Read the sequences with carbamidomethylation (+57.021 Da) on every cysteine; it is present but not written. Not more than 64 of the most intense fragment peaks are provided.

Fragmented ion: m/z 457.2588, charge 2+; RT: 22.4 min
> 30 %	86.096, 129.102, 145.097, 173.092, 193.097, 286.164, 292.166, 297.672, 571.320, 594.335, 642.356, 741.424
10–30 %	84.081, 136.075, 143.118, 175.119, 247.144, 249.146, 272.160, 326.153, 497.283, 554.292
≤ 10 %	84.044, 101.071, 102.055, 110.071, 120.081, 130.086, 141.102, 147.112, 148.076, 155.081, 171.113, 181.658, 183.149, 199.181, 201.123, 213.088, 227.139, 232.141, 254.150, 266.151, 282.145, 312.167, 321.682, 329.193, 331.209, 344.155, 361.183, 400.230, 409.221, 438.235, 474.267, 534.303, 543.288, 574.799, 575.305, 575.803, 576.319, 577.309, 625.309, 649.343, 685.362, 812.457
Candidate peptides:
  AVTAPQAAGK (99%)
Modified residues: none; Monoisotopic mass: 912.5029 Da; Error: +0.2 ppm; Matched intensity: 31%; Backbone bonds with an ion: 5 of 9; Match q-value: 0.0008
Ions assigned: {"immonium Q-NH3": 84.044, "immonium K-NH3": 84.081, "immonium Q": 101.071, "y1-H2O": 129.102, "y1-NH3": 130.086, "a2": 143.118, "y1": 147.112, "b2": 171.113, "b3-H2O": 254.150, "b3": 272.160, "y6++": 286.164, "y7++": 321.682, "y5": 474.267, "y6-NH3": 554.292, "y6": 571.320, "y7": 642.356}

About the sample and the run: The biological source of the sample is Mus musculus. The sample: material: keratinocytes; genotype: Cre-inducible TurboID-MAP3K1 transgenic. The protease used was trypsin. The fragmentation method was HCD, and the measurements were made on Orbitrap Eclipse.